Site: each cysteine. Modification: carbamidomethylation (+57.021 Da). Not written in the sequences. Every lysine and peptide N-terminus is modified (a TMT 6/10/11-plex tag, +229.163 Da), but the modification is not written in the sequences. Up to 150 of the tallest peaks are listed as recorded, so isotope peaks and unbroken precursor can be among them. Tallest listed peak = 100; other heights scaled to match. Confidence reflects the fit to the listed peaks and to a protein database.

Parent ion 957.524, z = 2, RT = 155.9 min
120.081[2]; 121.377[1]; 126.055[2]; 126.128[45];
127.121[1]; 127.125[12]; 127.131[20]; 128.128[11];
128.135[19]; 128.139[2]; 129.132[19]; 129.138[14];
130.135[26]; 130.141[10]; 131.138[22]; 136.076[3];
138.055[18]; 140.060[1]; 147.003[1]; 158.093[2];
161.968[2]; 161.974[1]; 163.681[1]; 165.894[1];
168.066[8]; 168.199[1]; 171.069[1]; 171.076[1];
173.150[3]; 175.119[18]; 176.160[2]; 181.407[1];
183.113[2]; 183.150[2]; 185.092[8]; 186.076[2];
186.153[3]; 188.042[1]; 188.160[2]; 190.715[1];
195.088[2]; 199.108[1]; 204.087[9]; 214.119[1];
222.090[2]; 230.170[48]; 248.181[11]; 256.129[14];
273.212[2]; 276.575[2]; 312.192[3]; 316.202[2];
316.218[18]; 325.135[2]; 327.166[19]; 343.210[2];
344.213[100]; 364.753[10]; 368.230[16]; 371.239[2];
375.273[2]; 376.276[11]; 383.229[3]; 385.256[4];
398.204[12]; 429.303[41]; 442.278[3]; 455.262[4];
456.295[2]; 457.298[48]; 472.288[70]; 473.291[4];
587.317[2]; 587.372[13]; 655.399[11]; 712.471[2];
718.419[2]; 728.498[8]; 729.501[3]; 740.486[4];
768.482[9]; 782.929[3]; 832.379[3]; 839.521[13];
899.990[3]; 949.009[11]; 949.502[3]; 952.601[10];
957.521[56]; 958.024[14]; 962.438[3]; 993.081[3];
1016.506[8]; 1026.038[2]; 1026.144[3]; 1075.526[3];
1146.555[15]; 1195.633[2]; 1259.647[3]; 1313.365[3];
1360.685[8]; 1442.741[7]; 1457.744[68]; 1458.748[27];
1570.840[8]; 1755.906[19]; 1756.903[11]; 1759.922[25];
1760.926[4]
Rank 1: NLPTIALCNTDSPLR - 90%
Mods: only the fixed ones
Calculated monoisotopic mass: 1913.0243 Da
Matched intensity: 74%
Backbone bonds with an ion: 11 of 14
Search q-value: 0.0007
Order taken from the database: C8-T10, P13-L14
Annotation: 175.119: y1; 385.256: y3; 472.288: y4; 587.317: y5; 962.438: y8; 1075.526: y9; 1146.555: y10; 1259.647: y11; 1360.685: y12; 1457.744: y13; 1570.840: y14; 344.213: b1; 457.298: b2; 655.399: b4; 768.482: b5; 839.521: b6; 952.601: b7; 1442.741: b11; 158.093: y1-NH3; 368.230: y3-NH3; 455.262: y4-NH3; 316.218: a1; 429.303: a2; 740.486: a5; 949.009: precursor-NH3 2+; 957.521: precursor 2+; 185.092: SP internal; 199.108: PT internal; 312.192: LPT internal; 383.229: PTIA internal; 230.170: whole tag; 126.128: reporter; 127.121: reporter; 127.125: reporter; 127.131: reporter; 128.128: reporter; 128.135: reporter; 128.139: reporter; 129.132: reporter; 129.138: reporter; 130.135: reporter; 130.141: reporter; 131.138: reporter; 473.291: y4 13C; 958.024: precursor 2+ 13C; 1458.748: y13 13C

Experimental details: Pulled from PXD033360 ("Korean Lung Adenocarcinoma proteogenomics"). Organism(s): Homo sapiens. Sample details: material: lung tissue; clinical group: never-smoker lung adenocarcinoma without EGFR or ALK alteration; extract: tryptic peptides, high-pH reversed-phase fraction, global proteome; fraction: 7. Digestion enzyme: trypsin. Mass spectrometer Q Exactive, fragmentation HCD.